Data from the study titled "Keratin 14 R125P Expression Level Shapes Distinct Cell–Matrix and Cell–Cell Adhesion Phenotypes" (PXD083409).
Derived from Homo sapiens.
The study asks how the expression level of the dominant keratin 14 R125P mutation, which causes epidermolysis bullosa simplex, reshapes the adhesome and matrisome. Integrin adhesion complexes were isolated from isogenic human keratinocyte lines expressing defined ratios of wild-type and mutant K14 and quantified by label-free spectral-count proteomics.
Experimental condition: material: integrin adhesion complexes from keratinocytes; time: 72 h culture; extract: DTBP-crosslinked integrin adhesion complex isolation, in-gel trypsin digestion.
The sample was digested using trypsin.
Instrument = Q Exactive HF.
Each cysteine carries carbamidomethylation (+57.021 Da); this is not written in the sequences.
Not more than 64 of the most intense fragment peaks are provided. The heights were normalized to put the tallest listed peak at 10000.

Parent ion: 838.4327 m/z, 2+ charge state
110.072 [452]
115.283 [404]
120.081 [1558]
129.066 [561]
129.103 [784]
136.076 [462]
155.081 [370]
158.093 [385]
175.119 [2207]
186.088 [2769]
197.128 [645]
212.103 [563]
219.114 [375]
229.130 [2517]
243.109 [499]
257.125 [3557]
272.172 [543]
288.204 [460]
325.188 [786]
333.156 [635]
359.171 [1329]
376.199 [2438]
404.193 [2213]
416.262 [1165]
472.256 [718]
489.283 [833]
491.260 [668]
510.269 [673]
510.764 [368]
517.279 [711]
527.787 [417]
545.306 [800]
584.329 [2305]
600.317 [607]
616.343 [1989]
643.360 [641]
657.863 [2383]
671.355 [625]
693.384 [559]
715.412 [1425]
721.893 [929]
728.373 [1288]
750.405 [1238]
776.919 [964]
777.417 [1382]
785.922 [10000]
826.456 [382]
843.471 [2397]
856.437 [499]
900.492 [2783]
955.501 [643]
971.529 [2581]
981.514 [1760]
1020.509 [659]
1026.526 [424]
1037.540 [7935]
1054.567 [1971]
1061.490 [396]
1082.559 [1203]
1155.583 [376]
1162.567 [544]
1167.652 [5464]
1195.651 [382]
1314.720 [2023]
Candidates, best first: no peptide assigned
Neutral mass: 1674.851 Da